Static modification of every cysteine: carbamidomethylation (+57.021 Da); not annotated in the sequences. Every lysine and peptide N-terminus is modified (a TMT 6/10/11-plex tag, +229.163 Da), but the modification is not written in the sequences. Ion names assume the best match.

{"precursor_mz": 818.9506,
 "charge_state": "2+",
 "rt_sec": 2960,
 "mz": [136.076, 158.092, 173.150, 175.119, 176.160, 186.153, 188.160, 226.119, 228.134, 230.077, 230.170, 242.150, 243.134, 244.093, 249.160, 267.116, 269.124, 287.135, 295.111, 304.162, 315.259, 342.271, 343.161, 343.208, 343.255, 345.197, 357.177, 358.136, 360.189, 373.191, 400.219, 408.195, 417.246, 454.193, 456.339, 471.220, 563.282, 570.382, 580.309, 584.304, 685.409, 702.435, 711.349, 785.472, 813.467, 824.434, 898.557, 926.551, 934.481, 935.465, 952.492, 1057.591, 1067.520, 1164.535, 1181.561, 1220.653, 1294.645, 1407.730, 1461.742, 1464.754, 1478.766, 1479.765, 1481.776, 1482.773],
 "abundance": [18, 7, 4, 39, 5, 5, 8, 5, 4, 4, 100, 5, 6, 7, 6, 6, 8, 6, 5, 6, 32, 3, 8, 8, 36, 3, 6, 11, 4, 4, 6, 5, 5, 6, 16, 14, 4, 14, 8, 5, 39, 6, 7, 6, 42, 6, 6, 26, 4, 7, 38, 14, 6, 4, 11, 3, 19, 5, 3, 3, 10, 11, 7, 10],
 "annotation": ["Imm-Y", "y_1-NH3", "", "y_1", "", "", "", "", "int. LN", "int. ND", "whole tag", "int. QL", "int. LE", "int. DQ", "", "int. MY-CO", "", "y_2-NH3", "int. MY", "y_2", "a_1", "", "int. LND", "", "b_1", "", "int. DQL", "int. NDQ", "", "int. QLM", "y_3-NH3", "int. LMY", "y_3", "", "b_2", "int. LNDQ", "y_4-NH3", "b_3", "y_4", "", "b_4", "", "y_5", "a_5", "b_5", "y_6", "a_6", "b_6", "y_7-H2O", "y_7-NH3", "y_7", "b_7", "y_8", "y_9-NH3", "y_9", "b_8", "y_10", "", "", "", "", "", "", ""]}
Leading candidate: ILNDQLMYLER (99%)
Mods: only the fixed ones; Precursor mass error: +0.6 ppm; Intensity explained: 83%; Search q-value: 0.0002; Organism: Rattus norvegicus; Precursor neutral mass: 1635.887 Da

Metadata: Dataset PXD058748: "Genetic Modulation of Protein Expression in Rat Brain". Organism(s): Rattus norvegicus. Experimental condition: material: whole brain. The digesting enzyme was trypsin. Mass spectrometer: Orbitrap Fusion. Fragmentation method: HCD.